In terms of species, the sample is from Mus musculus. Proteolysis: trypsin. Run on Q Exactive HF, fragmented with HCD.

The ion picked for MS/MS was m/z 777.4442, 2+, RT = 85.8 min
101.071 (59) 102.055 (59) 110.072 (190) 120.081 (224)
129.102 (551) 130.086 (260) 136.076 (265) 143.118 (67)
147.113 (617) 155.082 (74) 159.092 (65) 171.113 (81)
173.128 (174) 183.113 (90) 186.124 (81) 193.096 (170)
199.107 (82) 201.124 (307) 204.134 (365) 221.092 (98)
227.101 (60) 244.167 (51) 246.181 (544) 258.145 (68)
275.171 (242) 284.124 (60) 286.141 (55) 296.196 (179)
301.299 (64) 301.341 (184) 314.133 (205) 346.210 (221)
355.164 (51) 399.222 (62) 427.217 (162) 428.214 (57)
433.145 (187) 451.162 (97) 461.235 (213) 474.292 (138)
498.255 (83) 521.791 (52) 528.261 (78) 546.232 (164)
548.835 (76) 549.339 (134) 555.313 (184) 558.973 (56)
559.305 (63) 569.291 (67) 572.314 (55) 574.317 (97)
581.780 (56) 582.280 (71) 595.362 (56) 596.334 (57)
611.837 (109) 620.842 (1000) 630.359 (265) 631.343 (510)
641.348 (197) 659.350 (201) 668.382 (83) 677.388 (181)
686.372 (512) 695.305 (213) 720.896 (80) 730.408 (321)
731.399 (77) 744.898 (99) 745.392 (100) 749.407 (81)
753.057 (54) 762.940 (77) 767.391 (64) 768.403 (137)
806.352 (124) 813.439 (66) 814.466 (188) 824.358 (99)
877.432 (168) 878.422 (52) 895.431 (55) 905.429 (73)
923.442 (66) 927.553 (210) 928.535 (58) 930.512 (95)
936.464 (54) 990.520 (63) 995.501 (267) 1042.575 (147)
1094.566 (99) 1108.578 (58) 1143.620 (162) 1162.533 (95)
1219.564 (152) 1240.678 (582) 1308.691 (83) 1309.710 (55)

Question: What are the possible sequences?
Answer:
1. LSLPTDLKPDLDVK	confident, 99%

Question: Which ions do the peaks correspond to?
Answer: y1-H2O 129.102, y1-NH3 130.086, y1 147.113, a2 173.128, b2-H2O 183.113, b2 201.124, y2 246.181, b3-H2O 296.196, int(PTD) 314.133, y7-NH3²⁺ 399.222, int(LPTD) 427.217, y4 474.292, y9²⁺ 521.791, int(PTDLK) 555.313, y10²⁺ 572.314, y11-H2O²⁺ 611.837, y11²⁺ 620.842, y12-H2O²⁺ 668.382, y12²⁺ 677.388, y6 686.372, y13²⁺ 720.896, y7 814.466, y8 927.553, y9 1042.575, y10 1143.620, y11 1240.678, b12 1308.691

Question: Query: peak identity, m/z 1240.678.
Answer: What appears at m/z 1240.678 is y11, namely the last 11 residues (PTDLKPDLDVK), charge 1+.

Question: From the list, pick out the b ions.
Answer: b2 and b12.

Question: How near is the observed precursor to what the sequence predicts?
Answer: The calculated m/z equals 777.4429; accordingly, the error equals +1.7 ppm.